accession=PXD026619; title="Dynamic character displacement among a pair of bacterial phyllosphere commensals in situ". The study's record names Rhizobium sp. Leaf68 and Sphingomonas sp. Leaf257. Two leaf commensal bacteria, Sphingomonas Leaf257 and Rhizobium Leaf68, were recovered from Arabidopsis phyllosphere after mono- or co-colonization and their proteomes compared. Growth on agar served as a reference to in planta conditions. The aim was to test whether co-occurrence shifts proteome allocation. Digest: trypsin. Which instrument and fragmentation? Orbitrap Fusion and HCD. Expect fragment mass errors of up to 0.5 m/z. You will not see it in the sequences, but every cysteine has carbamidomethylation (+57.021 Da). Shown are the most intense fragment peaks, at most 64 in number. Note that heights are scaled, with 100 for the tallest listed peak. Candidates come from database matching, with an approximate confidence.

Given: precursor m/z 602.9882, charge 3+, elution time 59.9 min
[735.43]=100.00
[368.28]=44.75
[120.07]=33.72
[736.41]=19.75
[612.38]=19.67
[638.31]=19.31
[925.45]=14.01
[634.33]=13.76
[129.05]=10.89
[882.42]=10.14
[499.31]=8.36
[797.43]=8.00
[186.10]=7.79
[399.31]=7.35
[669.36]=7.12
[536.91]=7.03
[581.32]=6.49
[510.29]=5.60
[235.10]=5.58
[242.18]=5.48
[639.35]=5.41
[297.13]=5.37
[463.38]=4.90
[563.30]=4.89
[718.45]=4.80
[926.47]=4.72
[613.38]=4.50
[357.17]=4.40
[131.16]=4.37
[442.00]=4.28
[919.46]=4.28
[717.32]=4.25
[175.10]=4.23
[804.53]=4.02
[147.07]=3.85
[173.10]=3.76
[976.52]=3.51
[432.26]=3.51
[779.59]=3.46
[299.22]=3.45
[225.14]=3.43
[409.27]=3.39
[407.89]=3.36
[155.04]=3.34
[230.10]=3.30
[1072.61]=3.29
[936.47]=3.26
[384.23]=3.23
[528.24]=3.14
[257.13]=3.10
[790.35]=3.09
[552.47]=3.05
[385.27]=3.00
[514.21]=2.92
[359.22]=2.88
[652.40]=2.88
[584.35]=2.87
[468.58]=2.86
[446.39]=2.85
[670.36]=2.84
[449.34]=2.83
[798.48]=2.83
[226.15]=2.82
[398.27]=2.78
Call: KVEAALGQQFPGATFSR
Posterior probability: 0.99
Could also be: none found
PTMs: none; Molecular formula: C81H127N23O24; Theoretical neutral mass: 1805.9424 Da; Precursor error: +0.2 ppm; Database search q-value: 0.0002; Source protein: Protein-export membrane protein SecF (secF, A0ABU5LU61); Location: 111-127; Observed mass: 1805.943 Da; Stretches of unproven order: K1-V2, F15-S16
Fragment annotation: 120.07: Imm-F, 175.10: y1, 357.17: b3, 368.28: y7^2, 399.31: b8^2, 409.27: y3, 463.38: b9^2, 499.31: b5, 510.29: y4, 536.91: b10^2, 563.30: y5-H2O, 581.32: y5, 612.38: b6, 613.38: b6 M+1, 638.31: y6, 639.35: y6 M+1, 652.40: b7-NH3, 669.36: b7, 670.36: b7 M+1, 735.43: y7, 736.41: y7 M+1, 790.35: y15^2, 797.43: b8, 798.48: b8 M+1, 882.42: y8, 925.45: b9, 926.47: b9 M+1, 1072.61: b10